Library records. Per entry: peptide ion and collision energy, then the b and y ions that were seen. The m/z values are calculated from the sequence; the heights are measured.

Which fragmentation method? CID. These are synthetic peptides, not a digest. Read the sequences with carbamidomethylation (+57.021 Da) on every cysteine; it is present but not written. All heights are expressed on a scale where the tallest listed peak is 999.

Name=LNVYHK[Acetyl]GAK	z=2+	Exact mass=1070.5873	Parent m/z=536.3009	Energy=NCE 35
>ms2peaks
218.150: 20 = y2
228.134: 579 = b2
275.171: 90 = y3
327.203: 220 = b3
373.203: 40 = y6++
422.737: 400 = y7++
427.730: 20 = b7++
445.277: 260 = y4
463.248: 40 = b8++
479.759: 490 = y8++
490.266: 30 = b4
582.336: 470 = y5
627.325: 90 = b5
745.399: 999 = y6
797.430: 110 = b6
844.468: 649 = y7
854.452: 40 = b7
925.489: 170 = b8
958.510: 40 = y8

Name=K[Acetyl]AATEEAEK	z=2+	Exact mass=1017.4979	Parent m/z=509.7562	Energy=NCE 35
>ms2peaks
147.113: 20 = y1
242.150: 240 = b2
276.155: 30 = y2
313.187: 220 = b3
347.193: 80 = y3
353.666: 20 = y6++
372.182: 10 = b7++
389.185: 10 = y7++
414.235: 50 = b4
424.703: 30 = y8++
436.703: 30 = b8++
476.235: 80 = y4
543.277: 20 = b5
605.278: 110 = y5
672.320: 30 = b6
706.325: 360 = y6
743.357: 30 = b7
777.362: 999 = y7
848.400: 160 = y8
872.400: 60 = b8

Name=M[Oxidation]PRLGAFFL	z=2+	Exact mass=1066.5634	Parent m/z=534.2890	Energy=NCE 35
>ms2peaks
279.170: 210 = y2
395.207: 160 = b7++
401.197: 20 = b3
426.239: 50 = y3
468.742: 999 = b8++
514.281: 30 = b4
571.302: 20 = b5
642.339: 140 = b6
667.381: 10 = y6
789.408: 509 = b7
823.482: 10 = y7
936.476: 130 = b8

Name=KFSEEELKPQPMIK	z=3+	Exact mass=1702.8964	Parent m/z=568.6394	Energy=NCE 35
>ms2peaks
246.626: 20 = b4++
260.197: 30 = y2
276.171: 30 = b2
357.204: 110 = y6++
375.669: 10 = b6++
391.237: 20 = y3
421.252: 40 = y7++
477.794: 140 = y8++
488.290: 90 = y4
492.245: 20 = b4
496.258: 20 = b8++
542.315: 70 = y9++
544.785: 40 = b9++
606.836: 60 = y10++
608.814: 50 = b10++
616.349: 10 = y5
621.288: 30 = b5
657.340: 20 = b11++
671.358: 30 = y11++
713.401: 440 = y6
714.874: 470 = y12++
722.861: 60 = b12++
750.330: 110 = b6
779.403: 140 = b13++
788.408: 999 = y13++
841.496: 30 = y7
863.415: 170 = b7
954.581: 20 = y8
991.509: 50 = b8

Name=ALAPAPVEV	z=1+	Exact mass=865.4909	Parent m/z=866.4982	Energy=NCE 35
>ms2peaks
424.255: 30 = b5
443.250: 390 = y4
514.287: 10 = y5
611.340: 999 = y6
620.377: 220 = b7
682.377: 280 = y7
749.419: 200 = b8

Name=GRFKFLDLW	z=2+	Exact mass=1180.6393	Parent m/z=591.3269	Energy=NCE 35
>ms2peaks
205.097: 120 = y1
214.130: 30 = b2
318.181: 150 = y2
361.198: 130 = b3
375.227: 130 = b6++
433.208: 220 = y3
489.293: 999 = b4
546.292: 30 = y4
562.816: 150 = y8++
636.362: 80 = b5
693.361: 20 = y5
749.446: 320 = b6
864.473: 410 = b7
968.524: 30 = y7
977.557: 170 = b8

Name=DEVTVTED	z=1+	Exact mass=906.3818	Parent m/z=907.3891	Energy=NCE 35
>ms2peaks
344.145: 113 = b3
364.135: 81 = y3
445.193: 129 = b4
463.203: 129 = y4
544.261: 628 = b5
564.251: 306 = y5
645.309: 483 = b6
663.320: 129 = y6
774.352: 999 = b7

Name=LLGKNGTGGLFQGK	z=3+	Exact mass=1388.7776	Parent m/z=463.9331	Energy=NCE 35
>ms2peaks
204.134: 10 = y2
227.175: 150 = b2
240.134: 10 = y4++
296.676: 20 = y5++
325.187: 10 = y6++
332.193: 20 = y3
342.706: 20 = b7++
353.698: 30 = y7++
399.727: 10 = b9++
404.222: 10 = y8++
432.732: 10 = y9++
456.269: 40 = b10++
479.261: 120 = y4
526.335: 30 = b5
553.801: 20 = y11++
582.312: 999 = y12++
583.356: 390 = b6
592.345: 30 = y5
622.343: 20 = b13++
638.854: 180 = y13++
649.367: 20 = y6
684.404: 20 = b7
706.388: 40 = y7
798.447: 10 = b9
864.457: 20 = y9

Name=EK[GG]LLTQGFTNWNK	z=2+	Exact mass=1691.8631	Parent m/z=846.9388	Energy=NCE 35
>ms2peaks
261.156: 60 = y2
372.188: 120 = b2
447.235: 130 = y3
485.272: 180 = b3
497.741: 10 = y8++
516.280: 10 = b8++
548.265: 10 = y9++
561.278: 260 = y4
598.356: 120 = b4
604.807: 30 = y10++
623.825: 10 = b10++
661.349: 20 = y11++
662.326: 350 = y5
699.404: 110 = b5
716.865: 40 = b11++
773.886: 40 = b12++
782.418: 110 = y12++
809.394: 370 = y6
827.462: 140 = b6
866.416: 679 = y7
884.484: 30 = b7
994.474: 330 = y8
1031.552: 80 = b8
1095.522: 999 = y9
1132.600: 70 = b9
1208.606: 519 = y10
1246.643: 60 = b10
1321.690: 460 = y11
1432.722: 80 = b11
1546.765: 50 = b12

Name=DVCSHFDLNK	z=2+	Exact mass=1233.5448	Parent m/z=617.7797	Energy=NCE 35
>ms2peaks
215.103: 60 = b2
261.156: 160 = y2
300.116: 50 = b5++
318.671: 30 = y5++
373.650: 120 = b6++
374.240: 310 = y3
375.133: 220 = b3
387.201: 90 = y6++
430.717: 50 = y7++
431.163: 20 = b7++
462.165: 70 = b4
487.705: 80 = b8++
489.267: 220 = y4
510.732: 799 = y8++
544.727: 110 = b9++
560.266: 859 = y9++
599.224: 999 = b5
636.335: 210 = y5
746.293: 140 = b6
773.394: 180 = y6
860.426: 350 = y7
861.320: 500 = b7
974.404: 150 = b8
1020.457: 190 = y8
1088.447: 200 = b9